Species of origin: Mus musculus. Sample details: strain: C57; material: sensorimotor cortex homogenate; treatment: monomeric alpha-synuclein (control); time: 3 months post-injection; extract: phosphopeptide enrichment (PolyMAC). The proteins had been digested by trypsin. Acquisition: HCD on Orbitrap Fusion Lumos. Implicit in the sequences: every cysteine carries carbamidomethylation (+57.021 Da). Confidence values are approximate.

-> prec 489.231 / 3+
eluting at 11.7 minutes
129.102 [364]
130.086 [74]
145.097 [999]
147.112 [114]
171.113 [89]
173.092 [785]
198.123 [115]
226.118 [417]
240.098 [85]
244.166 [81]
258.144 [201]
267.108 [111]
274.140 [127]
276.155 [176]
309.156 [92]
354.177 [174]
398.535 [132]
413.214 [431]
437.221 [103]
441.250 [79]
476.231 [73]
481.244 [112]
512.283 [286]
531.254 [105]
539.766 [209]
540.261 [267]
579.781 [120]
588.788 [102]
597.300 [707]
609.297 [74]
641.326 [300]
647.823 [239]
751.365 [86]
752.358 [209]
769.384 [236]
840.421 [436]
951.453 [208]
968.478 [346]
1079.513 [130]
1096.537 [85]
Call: EWAKYM[Oxidation]EVHEK
Probability: 99%
Mods: oxidation on M6; Chemical formula: C66H96N16O20S; Theoretical neutral mass: 1464.6708 Da; Share of listed intensity explained: 27%; Cleavages seen: 6 of 10; Protein's organism: Mus musculus; Order taken from the database: E1-A3, K4-M6
Peaks accounted for: y1-18 at 129.102; y1-17 at 130.086; y1 at 147.112; y2-18 at 258.144; y2 at 276.155; y3 at 413.214; y4 at 512.283; y8-18^2 at 531.254; y8^2 at 540.261; y5 at 641.326; y8 at 1079.513